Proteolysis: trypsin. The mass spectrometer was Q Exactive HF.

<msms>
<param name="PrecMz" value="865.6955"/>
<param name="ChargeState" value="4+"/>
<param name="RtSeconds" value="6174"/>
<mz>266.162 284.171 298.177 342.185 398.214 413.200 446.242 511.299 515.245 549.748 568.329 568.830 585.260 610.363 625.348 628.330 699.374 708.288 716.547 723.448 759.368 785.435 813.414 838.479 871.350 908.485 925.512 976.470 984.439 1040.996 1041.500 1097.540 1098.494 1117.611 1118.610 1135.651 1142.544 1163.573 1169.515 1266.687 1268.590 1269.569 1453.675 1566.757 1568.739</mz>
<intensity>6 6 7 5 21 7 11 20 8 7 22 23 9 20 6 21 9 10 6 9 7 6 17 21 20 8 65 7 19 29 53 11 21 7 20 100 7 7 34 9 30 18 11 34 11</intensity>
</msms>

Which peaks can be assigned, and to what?
y2 +HK: 284.171
y3 +N: 398.214
y4 +L: 511.299
y5 +V: 610.363
y6 +I: 723.448
y7 +D: 838.479
y8 +S: 925.512
y10 +PI: 1135.651
y10^2: 568.329
y11 +M: 1266.687
b6: 708.288
b7 +Y: 871.350
b8 +L: 984.439
b9 +N: 1098.494
b9^2: 549.748
b10 +A: 1169.515
b10^2: 585.260
b11 +V: 1268.590
b13 +NA: 1453.675
b14 +L: 1566.757
b17^2 +KEQ: 976.470
b18^2 +E: 1040.996
b19^2 +I: 1097.540
y2-18: 266.162
y8-17: 908.485
y10-17: 1118.610
internal PIS: 298.177
internal IMP: 342.185
internal PISD: 413.200
internal KEQE: 515.245
y10^2 M+1: 568.830
b18^2 M+1: 1041.500

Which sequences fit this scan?
YGSREDYLNAVNALKEQEIMPISDIVLNHK
Reliability: firm, 99%

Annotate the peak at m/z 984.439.
m/z 984.439 represents b8, namely the first 8 residues (YGSREDYL), charge 1+.

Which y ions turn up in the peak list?
y2, y3, y4, y5, y6, y7, y8, y10 and y11.

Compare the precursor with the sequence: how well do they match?
Theoretical m/z 865.6949; mass error +0.7 ppm.